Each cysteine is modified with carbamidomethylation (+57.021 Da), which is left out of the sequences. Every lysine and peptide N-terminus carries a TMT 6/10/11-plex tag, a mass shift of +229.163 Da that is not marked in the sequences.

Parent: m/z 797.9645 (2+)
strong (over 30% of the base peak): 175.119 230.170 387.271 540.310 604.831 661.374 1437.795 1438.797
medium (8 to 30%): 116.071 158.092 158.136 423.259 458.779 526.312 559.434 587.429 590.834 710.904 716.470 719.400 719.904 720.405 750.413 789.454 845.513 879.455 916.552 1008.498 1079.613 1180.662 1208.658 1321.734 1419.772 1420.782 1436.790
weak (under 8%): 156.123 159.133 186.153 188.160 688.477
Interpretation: KEEAYELVR (secure, 99%)
Modifications: only the fixed ones | Elemental formula: C66[13C]8H121N15[15N]2O21 | Monoisotopic mass: 1593.9132 Da | Mass error: +0.8 ppm | Explained intensity: 69% | Cleavages seen: 8 of 8 | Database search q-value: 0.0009 | Protein match: N-alpha-acetyltransferase 15, NatA auxiliary subunit (Naa15, Q80UM3) | Position in protein: 62-70 | Precursor neutral mass: 1593.914 Da
Annotated peaks: 158.092 is y1-NH3, 175.119 is y1, 230.170 is cleaved tag, 387.271 is y3, 458.779 is b4 2+, 540.310 is b5 2+, 559.434 is a1, 587.429 is b1, 604.831 is b6 2+, 661.374 is b7 2+, 688.477 is a2, 710.904 is b8 2+, 716.470 is b2, 750.413 is y6, 789.454 is p-NH3 2+, 845.513 is b3, 879.455 is y7, 916.552 is b4, 1008.498 is y8, 1079.613 is b5, 1180.662 is a6, 1208.658 is b6, 1321.734 is b7

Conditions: organism=Mus musculus. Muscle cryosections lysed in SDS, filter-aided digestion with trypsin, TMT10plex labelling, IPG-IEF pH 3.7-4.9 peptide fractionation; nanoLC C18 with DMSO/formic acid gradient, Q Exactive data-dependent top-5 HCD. The peptides result from digestion with trypsin. For these measurements the instrument was Q Exactive and fragmentation was done by HCD.